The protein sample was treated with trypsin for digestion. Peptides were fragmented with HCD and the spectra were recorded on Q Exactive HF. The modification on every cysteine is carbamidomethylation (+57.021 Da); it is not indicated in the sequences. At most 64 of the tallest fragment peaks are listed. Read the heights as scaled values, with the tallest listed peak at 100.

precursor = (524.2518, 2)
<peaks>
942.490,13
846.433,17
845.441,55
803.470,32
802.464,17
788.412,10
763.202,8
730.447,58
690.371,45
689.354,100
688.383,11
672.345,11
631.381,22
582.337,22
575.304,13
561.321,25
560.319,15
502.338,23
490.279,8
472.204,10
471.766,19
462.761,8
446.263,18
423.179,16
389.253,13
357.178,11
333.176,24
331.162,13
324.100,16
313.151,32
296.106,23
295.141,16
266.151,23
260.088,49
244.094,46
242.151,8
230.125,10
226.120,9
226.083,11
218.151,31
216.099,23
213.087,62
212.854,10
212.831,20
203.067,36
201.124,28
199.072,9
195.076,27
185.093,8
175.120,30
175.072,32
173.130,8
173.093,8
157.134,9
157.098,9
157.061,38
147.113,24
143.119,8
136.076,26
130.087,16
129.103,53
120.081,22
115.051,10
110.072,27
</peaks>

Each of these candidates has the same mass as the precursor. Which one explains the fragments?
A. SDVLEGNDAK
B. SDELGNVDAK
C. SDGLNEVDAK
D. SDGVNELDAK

Option D.

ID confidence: 99%
Annotation: 147.113 (y1 +K) | 218.151 (y2 +A) | 333.176 (y3 +D) | 446.263 (y4 +L) | 575.304 (y5 +E) | 689.354 (y6 +N) | 788.412 (y7 +V) | 845.441 (y8 +G) | 203.067 (b2 +SD) | 260.088 (b3 +G) | 129.103 (y1-H2O) | 130.087 (y1-NH3) | 201.124 (y2-NH3) | 175.072 (a2) | 357.178 (internal-NEL) | 472.204 (internal-NELD)